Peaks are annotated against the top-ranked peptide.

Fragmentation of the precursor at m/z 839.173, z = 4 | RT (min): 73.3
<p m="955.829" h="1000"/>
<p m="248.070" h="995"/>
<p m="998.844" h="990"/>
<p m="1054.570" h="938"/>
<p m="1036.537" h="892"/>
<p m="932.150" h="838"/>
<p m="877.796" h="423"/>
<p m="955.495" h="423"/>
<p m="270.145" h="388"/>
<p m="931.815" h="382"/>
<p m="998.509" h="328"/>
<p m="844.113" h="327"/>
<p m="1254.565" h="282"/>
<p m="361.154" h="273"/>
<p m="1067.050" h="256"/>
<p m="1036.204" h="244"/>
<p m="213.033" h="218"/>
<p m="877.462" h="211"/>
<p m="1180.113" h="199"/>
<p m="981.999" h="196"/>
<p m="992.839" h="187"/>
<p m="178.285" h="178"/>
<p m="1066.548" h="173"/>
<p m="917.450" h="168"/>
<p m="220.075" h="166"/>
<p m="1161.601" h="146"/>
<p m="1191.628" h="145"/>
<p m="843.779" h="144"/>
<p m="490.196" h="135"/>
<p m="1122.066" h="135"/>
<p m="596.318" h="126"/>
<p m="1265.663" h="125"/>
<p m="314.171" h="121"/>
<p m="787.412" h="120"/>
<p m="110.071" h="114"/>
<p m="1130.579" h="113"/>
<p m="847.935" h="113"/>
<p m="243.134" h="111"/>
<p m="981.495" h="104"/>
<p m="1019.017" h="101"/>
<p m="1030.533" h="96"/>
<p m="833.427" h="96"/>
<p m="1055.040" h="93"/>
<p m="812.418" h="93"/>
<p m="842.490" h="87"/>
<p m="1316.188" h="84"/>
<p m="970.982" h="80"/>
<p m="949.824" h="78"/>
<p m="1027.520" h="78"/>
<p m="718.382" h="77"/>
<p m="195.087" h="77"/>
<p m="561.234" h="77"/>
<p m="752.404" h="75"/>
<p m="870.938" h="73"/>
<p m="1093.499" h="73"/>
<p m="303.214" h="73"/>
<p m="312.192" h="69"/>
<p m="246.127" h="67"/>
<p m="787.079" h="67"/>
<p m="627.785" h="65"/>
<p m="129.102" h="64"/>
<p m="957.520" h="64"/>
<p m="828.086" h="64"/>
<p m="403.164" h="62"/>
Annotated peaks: [(842.490, "y7"), (957.520, "y8 +D"), (1054.570, "y9 +P"), (1191.628, "y10 +H"), (596.318, "y10++"), (917.450, "y16++"), (981.495, "y17++ +K"), (1066.548, "y19++ +GL"), (1130.579, "y20++ +Q"), (1180.113, "y21++ +V"), (787.079, "y21+++"), (843.779, "y23+++ +GI"), (877.462, "y24+++ +T"), (931.815, "y25+++ +Y"), (955.495, "y26+++ +A"), (998.509, "y27+++ +E"), (1036.204, "y28+++ +L"), (248.070, "b2 +SC[Carbamidomethyl]"), (361.154, "b3 +L"), (490.196, "b4 +E"), (561.234, "b5 +A"), (1122.066, "y20-NH3++"), (220.075, "a2"), (243.134, "internal LE"), (314.171, "internal LEA"), (403.164, "internal C[Carbamidomethyl]LE"), (110.071, "imm H"), (787.412, "y21+++ M+1"), (844.113, "y23+++ M+1"), (877.796, "y24+++ M+1"), (932.150, "y25+++ M+1"), (955.829, "y26+++ M+1"), (981.999, "y17++ M+1"), (998.844, "y27+++ M+1"), (1067.050, "y19++ M+1")]
Proposed sequence: SC[Carbamidomethyl]LEAYTGIVQGLKGDQENVHPDVMLVQPR (very strong)
Mods: carbamidomethylation on C2
Calculated mass: 3352.6544 Da
Backbone bonds with an ion: 15 of 29
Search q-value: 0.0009
Measured neutral mass: 3352.663 Da
Residues the ladder does not order: S1-C2, G8-I9, G12-L13, G15-V20, V24-R30

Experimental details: In terms of species, the sample is from Homo sapiens. Sample details: strain: U2OS; material: cells; genotype: overexpression of TMEM55B-GFP; extract: GFP immunoprecipitation, gel bands. Proteins were proteolysed with trypsin. The instrument in this experiment was Orbitrap Fusion Lumos; ions were fragmented by HCD.